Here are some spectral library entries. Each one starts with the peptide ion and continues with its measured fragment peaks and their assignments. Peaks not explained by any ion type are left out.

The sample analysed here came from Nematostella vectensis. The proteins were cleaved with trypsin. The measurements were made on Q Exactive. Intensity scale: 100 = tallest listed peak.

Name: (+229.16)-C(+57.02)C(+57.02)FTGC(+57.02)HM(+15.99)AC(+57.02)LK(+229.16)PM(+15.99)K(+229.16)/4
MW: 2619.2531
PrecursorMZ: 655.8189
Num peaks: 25
110.071 100 immonium H
120.080 17 immonium F
133.042 18 immonium C(cam)
230.169 36 intact tag
376.274 9 y1
390.198 6 b1
550.229 12 b2
556.363 33 y3-CH4SO
697.295 11 b3
780.333 6 b4-H2O
798.343 9 b4
855.363 17 b5
913.619 10 y4-CH4SO
987.399 13 a6
1015.394 29 b6
1026.702 7 y5-CH4SO
1124.457 20 a7
1152.452 24 b7
1186.732 16 y6-CH4SO
1235.489 10 b8-CH4SO
1257.768 42 y7-CH4SO
1299.487 7 b8
1321.765 16 y7
1404.802 20 y8-CH4SO
1936.894 10 b12-CH4SO
Assignment confidence: almost certain

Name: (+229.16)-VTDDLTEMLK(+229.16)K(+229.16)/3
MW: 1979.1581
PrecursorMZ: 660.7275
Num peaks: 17
102.055 6 immonium E
230.169 100 intact tag
301.242 16 a1
329.237 19 b1
376.274 36 y1
423.811 5 y3^2
430.286 6 b2
545.310 17 b3
733.532 10 y2
773.422 5 b5
846.614 6 y3
874.469 5 b6
977.653 17 y4
1003.510 8 b7
1207.747 9 y6
1435.854 8 y8
1651.929 14 y10
Assignment confidence: almost certain

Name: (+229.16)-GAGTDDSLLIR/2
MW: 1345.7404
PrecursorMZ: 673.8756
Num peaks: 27
112.086 9 immonium R-NH3
158.090 10 y1-NH3
175.117 97 y1
199.179 11 internal LL-CO
227.174 6 internal LL
230.169 70 intact tag
259.196 7 a1
271.175 18 y2-NH3
287.190 19 b1
314.205 6 internal SLL
330.232 10 a2
358.227 13 b2
384.258 11 y3-NH3
415.248 7 b3
516.297 7 b4
601.400 100 y5
631.322 40 b5
664.867 16 parent-H2O^2
716.426 48 y6
746.348 72 b6
815.369 19 b7-H2O
833.379 52 b7
918.467 19 a8
946.463 56 b8
989.522 17 y9
1031.552 8 a9
1059.547 42 b9
Assignment confidence: almost certain

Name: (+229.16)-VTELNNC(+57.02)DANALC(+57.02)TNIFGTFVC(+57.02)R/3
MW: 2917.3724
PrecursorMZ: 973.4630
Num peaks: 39
120.080 11 immonium F
133.042 31 immonium C(cam)
158.092 10 y1-NH3
175.118 31 y1
186.086 20 internal AN
216.097 11 internal TN
230.169 15 intact tag
257.123 9 internal ANA
262.084 10 internal C(+57.02)T
274.121 8 internal LC(+57.02)
276.063 15 internal C(+57.02)D
318.121 18 y2-NH3
329.237 27 b1
335.148 28 y2
376.127 14 internal C(+57.02)TN
390.106 8 internal NC(+57.02)D
430.284 16 b2
434.216 15 y3
489.211 9 internal LC(+57.02)TN
559.326 50 b3
581.283 20 y4
672.409 45 b4
682.330 9 y5
739.352 42 y6
786.452 40 b5
886.420 63 y7
900.494 37 b6
999.503 12 y8
1060.525 20 b7
1113.545 15 y9
1158.525 15 b8-NH3
1175.551 24 b8
1214.594 18 y10
1246.589 16 b9
1360.631 12 b10
1374.623 28 y11
1414.641 23 b11-NH3
1431.667 100 b11
1487.707 10 y12
Assignment confidence: almost certain

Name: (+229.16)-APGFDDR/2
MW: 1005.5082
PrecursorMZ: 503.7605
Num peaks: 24
112.087 9 immonium R-NH3
120.080 11 immonium F
155.081 6 internal PG
157.108 2 y1-H2O
158.092 13 y1-NH3
175.118 92 y1
230.169 55 intact tag
273.118 11 y2-NH3
273.211 32 a1
290.144 100 y2
301.205 53 b1
302.148 4 internal PGF
388.144 3 y3-NH3
417.174 16 internal PGFD
455.279 14 b3
494.754 2 parent-H2O^2
532.201 8 internal PGFDD
574.352 8 a4
602.347 8 b4
609.259 3 y5
689.285 5 y6-NH3
706.311 26 y6
717.373 34 b5
832.404 9 b6
Assignment confidence: almost certain